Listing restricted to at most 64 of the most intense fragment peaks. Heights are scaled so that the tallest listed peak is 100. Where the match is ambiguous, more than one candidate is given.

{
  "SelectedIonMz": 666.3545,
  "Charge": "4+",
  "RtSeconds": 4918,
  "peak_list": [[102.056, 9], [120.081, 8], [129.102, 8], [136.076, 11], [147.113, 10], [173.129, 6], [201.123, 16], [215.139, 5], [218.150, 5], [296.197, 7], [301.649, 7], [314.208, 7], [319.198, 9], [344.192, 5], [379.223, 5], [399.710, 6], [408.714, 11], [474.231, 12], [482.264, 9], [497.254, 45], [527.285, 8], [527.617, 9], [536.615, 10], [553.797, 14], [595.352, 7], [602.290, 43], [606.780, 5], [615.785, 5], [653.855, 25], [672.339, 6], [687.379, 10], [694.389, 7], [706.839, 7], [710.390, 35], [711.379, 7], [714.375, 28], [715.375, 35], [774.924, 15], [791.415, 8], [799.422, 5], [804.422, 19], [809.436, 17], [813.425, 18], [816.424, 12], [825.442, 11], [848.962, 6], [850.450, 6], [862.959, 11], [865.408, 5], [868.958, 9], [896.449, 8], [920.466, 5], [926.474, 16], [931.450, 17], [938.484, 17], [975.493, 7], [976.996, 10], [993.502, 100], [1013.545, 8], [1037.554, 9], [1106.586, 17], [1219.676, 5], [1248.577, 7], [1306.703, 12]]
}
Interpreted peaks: {"y1": 147.11, "y2": 218.15, "y3": 319.20, "y4": 482.26, "y5": 595.35, "y7": 809.44, "y8": 938.48, "y9": 1037.55, "y22+++": 850.45, "b5": 672.34, "b8": 1013.55, "b12++": 714.38, "b14++": 813.43, "b15++": 862.96, "y1-H2O": 129.10, "y2-NH3": 201.12, "y8-H2O": 920.47, "y15-H2O++": 816.42, "b14-H2O++": 804.42, "immonium E": 102.06, "immonium Y": 136.08}
Best hit: IW(+15.99)AREILDSRGNPTVEVDLYTAK (moderate, 70%); other (very low, 30%)
Neutral mass: 2661.389 Da

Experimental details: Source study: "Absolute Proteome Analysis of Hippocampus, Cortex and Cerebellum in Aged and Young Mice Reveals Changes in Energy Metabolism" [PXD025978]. Source species: Mus musculus. The sample: strain: C57BL/10J; extract: SDS lysate, MED FASP LysC and trypsin digest. The enzyme used for digestion was trypsin. How were the spectra acquired? On Q Exactive HF, using HCD.